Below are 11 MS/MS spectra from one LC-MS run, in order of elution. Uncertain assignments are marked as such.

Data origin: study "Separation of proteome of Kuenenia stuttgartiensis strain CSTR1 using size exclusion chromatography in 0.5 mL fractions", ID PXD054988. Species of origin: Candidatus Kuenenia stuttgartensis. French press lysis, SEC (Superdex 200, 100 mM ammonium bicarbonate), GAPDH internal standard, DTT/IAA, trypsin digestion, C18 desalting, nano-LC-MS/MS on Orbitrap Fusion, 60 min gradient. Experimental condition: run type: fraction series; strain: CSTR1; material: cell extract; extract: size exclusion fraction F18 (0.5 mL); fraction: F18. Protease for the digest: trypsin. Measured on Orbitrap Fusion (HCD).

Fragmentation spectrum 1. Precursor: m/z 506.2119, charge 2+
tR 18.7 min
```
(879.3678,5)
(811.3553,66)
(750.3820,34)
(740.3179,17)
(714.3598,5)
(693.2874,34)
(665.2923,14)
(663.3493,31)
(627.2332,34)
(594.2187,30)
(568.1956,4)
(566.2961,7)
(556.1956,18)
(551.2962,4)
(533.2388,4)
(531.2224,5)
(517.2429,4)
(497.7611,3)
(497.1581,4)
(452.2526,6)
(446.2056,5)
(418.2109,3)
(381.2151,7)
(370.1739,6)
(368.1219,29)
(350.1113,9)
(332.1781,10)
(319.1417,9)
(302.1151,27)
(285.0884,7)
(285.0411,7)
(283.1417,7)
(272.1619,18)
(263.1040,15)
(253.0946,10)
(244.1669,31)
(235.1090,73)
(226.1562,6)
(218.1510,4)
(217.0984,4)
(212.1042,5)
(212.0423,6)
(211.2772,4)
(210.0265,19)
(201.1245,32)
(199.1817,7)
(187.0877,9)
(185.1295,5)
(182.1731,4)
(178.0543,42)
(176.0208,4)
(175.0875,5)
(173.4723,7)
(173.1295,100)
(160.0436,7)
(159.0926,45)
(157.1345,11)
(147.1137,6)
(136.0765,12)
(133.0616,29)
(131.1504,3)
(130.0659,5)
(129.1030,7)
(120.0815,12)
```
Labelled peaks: 133.0616 = y1, 159.0926 = immonium W, 253.0946 = b2, 302.1151 = y2-NH3, 319.1417 = y2, 350.1113 = b3-H2O, 368.1219 = b3, 418.2109 = y3, 594.2187 = b5, 665.2923 = a6, 693.2874 = b6, 879.3678 = b7
Best match: HDDPEVWN
Chance of being right: 95%
Modifications: none
Formula: C44H58N12O16
Calculated monoisotopic mass: 1010.4094 Da
From protein: Serine hydroxymethyltransferase (glyA, A0A2C9CE24)
Protein's organism: Kuenenia stuttgartiensis

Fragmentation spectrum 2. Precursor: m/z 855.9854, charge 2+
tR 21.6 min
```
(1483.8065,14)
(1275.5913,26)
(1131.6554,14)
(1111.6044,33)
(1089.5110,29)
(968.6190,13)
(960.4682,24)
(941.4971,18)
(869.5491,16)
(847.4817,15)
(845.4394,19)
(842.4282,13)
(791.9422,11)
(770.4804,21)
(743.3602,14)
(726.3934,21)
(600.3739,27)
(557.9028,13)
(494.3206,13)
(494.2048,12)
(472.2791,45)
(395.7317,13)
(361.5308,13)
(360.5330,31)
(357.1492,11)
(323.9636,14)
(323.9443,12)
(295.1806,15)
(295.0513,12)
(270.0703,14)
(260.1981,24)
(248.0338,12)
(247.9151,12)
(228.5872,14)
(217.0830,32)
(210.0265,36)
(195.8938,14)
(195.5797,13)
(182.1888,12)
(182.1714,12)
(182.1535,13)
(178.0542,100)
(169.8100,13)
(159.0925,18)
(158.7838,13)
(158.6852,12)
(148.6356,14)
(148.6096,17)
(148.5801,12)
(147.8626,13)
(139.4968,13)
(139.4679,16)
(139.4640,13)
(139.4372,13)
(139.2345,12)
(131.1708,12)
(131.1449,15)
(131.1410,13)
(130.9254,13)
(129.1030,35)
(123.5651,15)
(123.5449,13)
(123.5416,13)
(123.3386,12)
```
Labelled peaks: 129.1030 = y1-H2O, 260.1981 = y2, 472.2791 = y4, 600.3739 = y5, 726.3934 = b14++, 743.3602 = b7, 770.4804 = y7, 791.9422 = y15++, 842.4282 = b8, 847.4817 = precursor-NH3++, 869.5491 = y8, 941.4971 = b9, 968.6190 = y9, 1111.6044 = b11, 1483.8065 = y14
Best match: KVGDEVDVVGIKPDIK
Chance of being right: 99%
Modifications: none
Formula: C76H131N19O25
Calculated monoisotopic mass: 1709.9564 Da

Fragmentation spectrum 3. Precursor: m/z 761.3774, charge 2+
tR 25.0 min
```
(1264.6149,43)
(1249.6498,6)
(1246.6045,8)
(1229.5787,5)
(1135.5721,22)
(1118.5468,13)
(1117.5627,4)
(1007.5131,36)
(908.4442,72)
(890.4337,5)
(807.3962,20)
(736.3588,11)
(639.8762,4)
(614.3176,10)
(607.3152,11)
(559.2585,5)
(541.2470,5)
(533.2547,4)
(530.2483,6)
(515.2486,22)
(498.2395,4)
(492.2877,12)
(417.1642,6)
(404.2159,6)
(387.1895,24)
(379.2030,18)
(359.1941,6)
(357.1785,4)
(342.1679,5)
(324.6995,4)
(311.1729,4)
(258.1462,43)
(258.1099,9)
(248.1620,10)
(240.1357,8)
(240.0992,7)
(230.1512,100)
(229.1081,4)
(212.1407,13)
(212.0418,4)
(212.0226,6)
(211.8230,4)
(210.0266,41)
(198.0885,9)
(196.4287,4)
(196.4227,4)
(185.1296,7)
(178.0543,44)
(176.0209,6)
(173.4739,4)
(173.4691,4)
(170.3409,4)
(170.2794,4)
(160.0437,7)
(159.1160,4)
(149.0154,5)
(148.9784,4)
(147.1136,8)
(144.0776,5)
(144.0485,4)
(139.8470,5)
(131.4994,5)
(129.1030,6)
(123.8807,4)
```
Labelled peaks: 129.1030 = y1-H2O, 147.1136 = y1, 230.1512 = a2, 240.0992 = internal-EQ-H2O, 240.1357 = b2-H2O, 248.1620 = y2, 258.1099 = internal-EQ, 258.1462 = b2, 357.1785 = internal-EQV, 359.1941 = a3, 379.2030 = y3, 387.1895 = b3, 417.1642 = internal-TAED, 492.2877 = y4, 515.2486 = b4, 607.3152 = y5, 614.3176 = b5, 736.3588 = y6, 807.3962 = y7, 890.4337 = y8-H2O, 908.4442 = y8, 1007.5131 = y9, 1117.5627 = y10-H2O, 1118.5468 = y10-NH3, 1135.5721 = y10, 1246.6045 = y11-H2O, 1264.6149 = y11
Best match: (+57.02)-SLEQVTAEDIMTK
Chance of being right: 65%
Other possibilities: none of these - 35%

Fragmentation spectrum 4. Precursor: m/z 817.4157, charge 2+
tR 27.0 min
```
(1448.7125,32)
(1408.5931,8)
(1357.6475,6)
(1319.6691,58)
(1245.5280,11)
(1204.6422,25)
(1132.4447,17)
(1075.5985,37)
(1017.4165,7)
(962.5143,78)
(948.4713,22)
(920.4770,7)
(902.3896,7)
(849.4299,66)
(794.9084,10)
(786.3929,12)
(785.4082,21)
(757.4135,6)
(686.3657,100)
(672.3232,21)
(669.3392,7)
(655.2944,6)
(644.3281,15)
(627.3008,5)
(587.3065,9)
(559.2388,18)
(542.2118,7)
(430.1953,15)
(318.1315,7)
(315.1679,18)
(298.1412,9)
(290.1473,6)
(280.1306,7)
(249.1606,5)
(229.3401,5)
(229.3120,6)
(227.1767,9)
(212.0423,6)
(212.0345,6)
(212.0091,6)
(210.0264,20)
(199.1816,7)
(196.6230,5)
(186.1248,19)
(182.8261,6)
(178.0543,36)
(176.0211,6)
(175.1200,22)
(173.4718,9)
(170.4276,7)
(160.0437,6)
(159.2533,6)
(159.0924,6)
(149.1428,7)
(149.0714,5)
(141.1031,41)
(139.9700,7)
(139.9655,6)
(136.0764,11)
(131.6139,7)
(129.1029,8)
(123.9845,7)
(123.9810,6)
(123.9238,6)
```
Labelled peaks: 136.0764 = immonium Y, 159.0924 = immonium W, 175.1200 = y1, 186.1248 = b1, 199.1816 = internal-IL-CO, 227.1767 = internal-IL, 290.1473 = y2, 298.1412 = b2-NH3, 315.1679 = b2, 430.1953 = b3, 542.2118 = b4-NH3, 559.2388 = b4, 644.3281 = a5, 655.2944 = b5-NH3, 669.3392 = y5-NH3, 672.3232 = b5, 686.3657 = y5, 757.4135 = a6, 785.4082 = b6, 849.4299 = y6, 920.4770 = a7, 948.4713 = b7, 962.5143 = y7, 1075.5985 = y8, 1204.6422 = y9, 1319.6691 = y10, 1448.7125 = y11
Best match: (+57.02)-KEDEILYPWIDR
Chance of being right: 90%
Modifications: carbamidomethylation on the N-terminus
Formula: C75H112N18O23
Calculated monoisotopic mass: 1632.8148 Da
From protein: Hemerythrin HHE cation binding domain protein (KsCSTR_40340, Q1Q7N9)
Protein's organism: Kuenenia stuttgartiensis

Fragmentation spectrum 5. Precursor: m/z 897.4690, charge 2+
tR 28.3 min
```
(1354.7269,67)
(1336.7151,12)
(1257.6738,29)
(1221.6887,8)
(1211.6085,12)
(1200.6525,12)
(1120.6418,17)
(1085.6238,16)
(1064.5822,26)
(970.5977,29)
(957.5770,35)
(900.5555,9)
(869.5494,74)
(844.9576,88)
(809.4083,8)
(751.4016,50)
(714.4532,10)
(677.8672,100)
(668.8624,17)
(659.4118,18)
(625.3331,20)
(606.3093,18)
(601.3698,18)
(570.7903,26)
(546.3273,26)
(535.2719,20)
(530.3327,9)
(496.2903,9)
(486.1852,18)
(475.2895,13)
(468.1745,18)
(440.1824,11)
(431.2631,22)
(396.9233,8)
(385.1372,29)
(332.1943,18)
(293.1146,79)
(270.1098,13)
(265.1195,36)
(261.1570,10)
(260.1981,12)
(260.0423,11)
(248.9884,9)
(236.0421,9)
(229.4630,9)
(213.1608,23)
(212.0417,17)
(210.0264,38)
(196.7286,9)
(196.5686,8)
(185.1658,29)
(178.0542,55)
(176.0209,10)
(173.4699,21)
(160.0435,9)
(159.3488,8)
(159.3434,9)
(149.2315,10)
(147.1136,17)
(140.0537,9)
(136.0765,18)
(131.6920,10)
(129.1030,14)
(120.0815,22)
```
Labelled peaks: 129.1030 = y1-H2O, 136.0765 = immonium Y, 147.1136 = y1, 185.1658 = a2, 213.1608 = b2, 261.1570 = y2, 332.1943 = y3, 431.2631 = y4, 530.3327 = y5, 601.3698 = y6, 668.8624 = y13++, 714.4532 = y7, 900.5555 = y9, 957.5770 = y10, 1120.6418 = y11, 1221.6887 = y12, 1336.7151 = y13
Best match: VLEDDTYGSVIAVVANK selected as M+1
Chance of being right: 99%
Modifications: none
Formula: C79H129N19O28
Calculated monoisotopic mass: 1791.9254 Da
From protein: Uncharacterized protein (KsCSTR_18670, A0A6G7GNX9)
Protein's organism: Kuenenia stuttgartiensis

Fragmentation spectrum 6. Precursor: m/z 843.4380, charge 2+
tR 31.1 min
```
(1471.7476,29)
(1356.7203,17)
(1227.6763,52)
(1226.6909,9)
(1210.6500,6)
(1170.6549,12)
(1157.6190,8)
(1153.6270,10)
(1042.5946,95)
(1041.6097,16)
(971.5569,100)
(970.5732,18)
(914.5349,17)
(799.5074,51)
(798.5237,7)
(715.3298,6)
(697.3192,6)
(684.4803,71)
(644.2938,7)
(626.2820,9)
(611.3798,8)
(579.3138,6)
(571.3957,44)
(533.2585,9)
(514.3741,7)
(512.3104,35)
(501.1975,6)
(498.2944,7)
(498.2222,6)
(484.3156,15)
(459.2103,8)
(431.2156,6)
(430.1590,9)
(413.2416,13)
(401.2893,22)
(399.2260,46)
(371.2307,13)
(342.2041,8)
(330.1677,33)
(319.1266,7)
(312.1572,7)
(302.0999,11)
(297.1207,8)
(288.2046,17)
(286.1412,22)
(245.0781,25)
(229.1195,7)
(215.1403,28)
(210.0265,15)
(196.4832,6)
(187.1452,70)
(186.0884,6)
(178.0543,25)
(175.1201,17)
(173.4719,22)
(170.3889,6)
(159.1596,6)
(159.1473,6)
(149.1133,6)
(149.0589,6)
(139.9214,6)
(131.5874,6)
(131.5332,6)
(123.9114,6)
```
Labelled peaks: 175.1201 = y1, 186.0884 = internal-GQ, 187.1452 = a2, 215.1403 = b2, 229.1195 = internal-LD, 245.0781 = internal-DE, 286.1412 = internal-N(+0.98)LG, 288.2046 = y2, 302.0999 = internal-DEG, 312.1572 = b3-H2O, 330.1677 = b3, 399.2260 = internal-N(+0.98)LGL, 401.2893 = y3, 430.1590 = internal-DEGQ, 431.2156 = a4, 459.2103 = b4, 498.2222 = b5-H2O, 514.3741 = y4, 571.3957 = y5, 626.2820 = b6-H2O, 644.2938 = b6, 684.4803 = y6, 697.3192 = b7-H2O, 715.3298 = b7, 799.5074 = y7, 914.5349 = y8, 971.5569 = y9, 1042.5946 = y10, 1153.6270 = y11-NH3, 1170.6549 = y11, 1210.6500 = y12-NH3, 1227.6763 = y12, 1356.7203 = y13, 1471.7476 = y14
Best match: TLDEGQAGDN(+0.98)LGLLLR
Chance of being right: 99%
Modifications: deamidation on N10
Formula: C71H120N20O27
Calculated monoisotopic mass: 1684.8632 Da

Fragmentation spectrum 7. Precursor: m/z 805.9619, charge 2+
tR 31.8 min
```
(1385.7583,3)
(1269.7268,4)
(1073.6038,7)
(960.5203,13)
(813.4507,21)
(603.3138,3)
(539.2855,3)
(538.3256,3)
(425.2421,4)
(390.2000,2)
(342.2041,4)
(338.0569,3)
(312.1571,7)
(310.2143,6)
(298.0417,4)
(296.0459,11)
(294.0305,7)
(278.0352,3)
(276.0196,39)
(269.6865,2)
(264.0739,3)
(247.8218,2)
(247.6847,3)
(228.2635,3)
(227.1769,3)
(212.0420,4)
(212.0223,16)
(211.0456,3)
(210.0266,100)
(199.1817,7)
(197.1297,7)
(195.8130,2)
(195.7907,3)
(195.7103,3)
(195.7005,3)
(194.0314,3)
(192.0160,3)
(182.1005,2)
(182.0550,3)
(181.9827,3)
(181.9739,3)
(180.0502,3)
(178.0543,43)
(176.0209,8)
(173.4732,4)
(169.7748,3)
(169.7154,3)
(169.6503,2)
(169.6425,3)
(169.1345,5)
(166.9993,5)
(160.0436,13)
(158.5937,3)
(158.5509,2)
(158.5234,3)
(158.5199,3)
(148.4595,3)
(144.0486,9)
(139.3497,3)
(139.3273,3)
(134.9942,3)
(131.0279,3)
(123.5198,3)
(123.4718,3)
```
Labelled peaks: 199.1817 = a2, 227.1769 = b2, 342.2041 = b3, 390.2000 = y3, 538.3256 = b5, 603.3138 = y5, 813.4507 = y7, 960.5203 = y8, 1073.6038 = y9, 1269.7268 = y11
Best match: LIDPVLFPINVDQK
Chance of being right: 85%
Other possibilities: none of these - 15%
Modifications: none
Formula: C76H123N17O21
Calculated monoisotopic mass: 1609.9079 Da
From protein: 5-methyltetrahydrofolate:corrinoid/iron-sulfur protein co-methyltransferase (acsE, Q1PYX7)
Protein's organism: Kuenenia stuttgartiensis

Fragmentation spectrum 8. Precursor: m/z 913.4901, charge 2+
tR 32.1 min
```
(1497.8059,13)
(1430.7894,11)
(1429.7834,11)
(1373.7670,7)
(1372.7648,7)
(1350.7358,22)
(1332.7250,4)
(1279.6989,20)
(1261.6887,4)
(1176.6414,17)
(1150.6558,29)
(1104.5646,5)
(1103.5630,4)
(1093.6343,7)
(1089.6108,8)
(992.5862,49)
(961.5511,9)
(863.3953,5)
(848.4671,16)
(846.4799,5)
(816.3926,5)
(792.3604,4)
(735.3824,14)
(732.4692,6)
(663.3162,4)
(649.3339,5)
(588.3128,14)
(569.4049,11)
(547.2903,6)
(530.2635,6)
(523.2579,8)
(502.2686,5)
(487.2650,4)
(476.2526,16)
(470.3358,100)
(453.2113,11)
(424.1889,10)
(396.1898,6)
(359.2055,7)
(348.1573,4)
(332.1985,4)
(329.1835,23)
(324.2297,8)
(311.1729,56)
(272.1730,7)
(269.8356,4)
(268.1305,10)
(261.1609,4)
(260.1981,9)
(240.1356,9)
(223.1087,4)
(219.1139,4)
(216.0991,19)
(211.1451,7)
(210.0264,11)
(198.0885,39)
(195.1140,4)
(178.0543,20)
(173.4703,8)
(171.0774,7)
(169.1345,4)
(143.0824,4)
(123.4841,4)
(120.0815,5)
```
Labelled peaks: 120.0815 = immonium F, 198.0885 = b2-H2O, 211.1451 = internal-PL, 216.0991 = b2, 219.1139 = internal-FA, 260.1981 = y2, 261.1609 = internal-LF, 311.1729 = b3-H2O, 324.2297 = internal-PLL, 329.1835 = b3, 332.1985 = internal-LFA, 348.1573 = internal-FAE, 424.1889 = internal-PYY, 470.3358 = y4, 476.2526 = b4, 523.2579 = internal-PYYV, 547.2903 = b5, 569.4049 = y5, 732.4692 = y6, 816.3926 = b8-H2O, 992.5862 = y8, 1093.6343 = y9, 1150.6558 = y10, 1261.6887 = y11-H2O, 1279.6989 = y11, 1332.7250 = y12-H2O, 1350.7358 = y12, 1497.8059 = y13
Best match: (+57.02)-GTLFAEGTPYYVPLLK
Chance of being right: 70%
Other possibilities: none of these - 30%

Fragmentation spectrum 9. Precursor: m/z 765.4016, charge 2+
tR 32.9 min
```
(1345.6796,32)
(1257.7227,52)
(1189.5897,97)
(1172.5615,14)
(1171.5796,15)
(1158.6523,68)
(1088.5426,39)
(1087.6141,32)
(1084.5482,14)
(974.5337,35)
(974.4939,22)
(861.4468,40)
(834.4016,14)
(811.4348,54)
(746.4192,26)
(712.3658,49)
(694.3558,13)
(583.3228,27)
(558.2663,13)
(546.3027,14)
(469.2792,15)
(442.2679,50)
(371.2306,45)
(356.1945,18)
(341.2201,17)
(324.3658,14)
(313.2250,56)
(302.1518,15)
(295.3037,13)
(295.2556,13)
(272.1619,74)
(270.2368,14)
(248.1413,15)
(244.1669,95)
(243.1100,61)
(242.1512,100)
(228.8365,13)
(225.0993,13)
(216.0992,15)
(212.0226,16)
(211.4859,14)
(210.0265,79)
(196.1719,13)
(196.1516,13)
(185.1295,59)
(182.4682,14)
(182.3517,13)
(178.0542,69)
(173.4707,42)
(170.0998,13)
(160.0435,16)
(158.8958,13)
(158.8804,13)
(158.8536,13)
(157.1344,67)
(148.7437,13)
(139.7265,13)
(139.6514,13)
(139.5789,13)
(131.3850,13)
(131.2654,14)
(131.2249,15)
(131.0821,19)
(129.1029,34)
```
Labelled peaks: 157.1344 = a2, 185.1295 = b2, 225.0993 = y2-H2O, 242.1512 = b3, 243.1100 = y2, 313.2250 = a4, 341.2201 = b4, 356.1945 = y3, 371.2306 = internal-LGVT, 442.2679 = b5, 469.2792 = y4, 583.3228 = y5, 694.3558 = y6-H2O, 712.3658 = y6, 811.4348 = y7, 974.4939 = y8, 1088.5426 = y9, 1171.5796 = y10-H2O, 1172.5615 = y10-NH3, 1189.5897 = y10, 1345.6796 = y12
Best match: ALGVTNYVENLLHS
Chance of being right: 99%
Modifications: none
Formula: C68H108N18O22
Calculated monoisotopic mass: 1528.7886 Da
From protein: Phosphoenolpyruvate carboxylase (ppcA, Q1PXR4)
Protein's organism: Kuenenia stuttgartiensis

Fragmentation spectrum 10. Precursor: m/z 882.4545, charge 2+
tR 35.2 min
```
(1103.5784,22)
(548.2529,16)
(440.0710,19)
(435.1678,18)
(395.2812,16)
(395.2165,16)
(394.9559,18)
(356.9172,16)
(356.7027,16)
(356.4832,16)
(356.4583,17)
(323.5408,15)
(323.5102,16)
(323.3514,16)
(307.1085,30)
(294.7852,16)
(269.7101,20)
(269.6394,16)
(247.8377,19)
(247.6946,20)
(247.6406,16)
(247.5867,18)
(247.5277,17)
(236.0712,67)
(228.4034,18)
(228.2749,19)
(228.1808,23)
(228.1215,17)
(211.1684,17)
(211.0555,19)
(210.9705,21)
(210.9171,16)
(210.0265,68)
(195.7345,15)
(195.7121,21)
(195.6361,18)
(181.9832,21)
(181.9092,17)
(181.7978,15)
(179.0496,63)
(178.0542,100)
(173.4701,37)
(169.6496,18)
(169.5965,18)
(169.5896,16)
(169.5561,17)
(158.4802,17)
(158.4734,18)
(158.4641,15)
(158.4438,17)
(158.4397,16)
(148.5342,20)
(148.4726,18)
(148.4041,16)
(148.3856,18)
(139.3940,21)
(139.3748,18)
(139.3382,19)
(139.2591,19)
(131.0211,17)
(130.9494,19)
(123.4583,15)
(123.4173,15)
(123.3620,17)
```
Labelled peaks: 179.0496 = y1, 236.0712 = y2, 307.1085 = y3, 435.1678 = y5, 548.2529 = y6, 1103.5784 = b11
Best match: ILFSQLGTDAGIIGAAGC(+57.02)
Chance of being right: 90%
Modifications: carbamidomethylation on C18
Formula: C77H126N20O25S
Calculated monoisotopic mass: 1762.8924 Da
From protein: Glucokinase (GLK, Q1Q3C7)
Protein's organism: Kuenenia stuttgartiensis

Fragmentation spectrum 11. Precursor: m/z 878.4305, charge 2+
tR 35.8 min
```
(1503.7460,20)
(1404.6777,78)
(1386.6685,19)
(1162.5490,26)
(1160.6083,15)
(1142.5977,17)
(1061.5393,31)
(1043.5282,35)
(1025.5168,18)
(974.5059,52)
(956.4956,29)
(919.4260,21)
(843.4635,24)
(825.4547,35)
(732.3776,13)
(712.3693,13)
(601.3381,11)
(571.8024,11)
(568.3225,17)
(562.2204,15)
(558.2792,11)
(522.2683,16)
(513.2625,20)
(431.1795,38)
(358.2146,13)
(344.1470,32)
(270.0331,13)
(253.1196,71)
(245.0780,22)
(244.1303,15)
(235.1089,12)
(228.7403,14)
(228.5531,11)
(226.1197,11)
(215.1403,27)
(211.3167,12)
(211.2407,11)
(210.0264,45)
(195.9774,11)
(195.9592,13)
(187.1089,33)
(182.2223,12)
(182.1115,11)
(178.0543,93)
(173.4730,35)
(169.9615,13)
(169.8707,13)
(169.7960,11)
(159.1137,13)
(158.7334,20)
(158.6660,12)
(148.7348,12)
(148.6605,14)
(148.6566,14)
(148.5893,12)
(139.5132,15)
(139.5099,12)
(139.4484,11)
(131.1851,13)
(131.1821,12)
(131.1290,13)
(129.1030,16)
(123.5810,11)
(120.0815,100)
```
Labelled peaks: 120.0815 = immonium F, 159.1137 = internal-SV-CO, 187.1089 = internal-SV, 215.1403 = a2, 235.1089 = y2-H2O, 244.1303 = internal-DK, 245.0780 = internal-ED, 253.1196 = y2, 344.1470 = internal-VED, 358.2146 = internal-PFL, 431.1795 = internal-SVED, 522.2683 = b9-H2O++, 571.8024 = b10-H2O++, 712.3693 = b6-H2O, 825.4547 = b7-H2O, 843.4635 = b7, 956.4956 = b8-H2O, 974.5059 = b8, 1043.5282 = b9-H2O, 1061.5393 = b9, 1142.5977 = b10-H2O, 1160.6083 = b10, 1386.6685 = b12-H2O, 1404.6777 = b12, 1503.7460 = b13
Best match: EIDKPFLMSVEDVFS
Chance of being right: 90%
Modifications: none
Formula: C80H122N16O26S
Calculated monoisotopic mass: 1754.8437 Da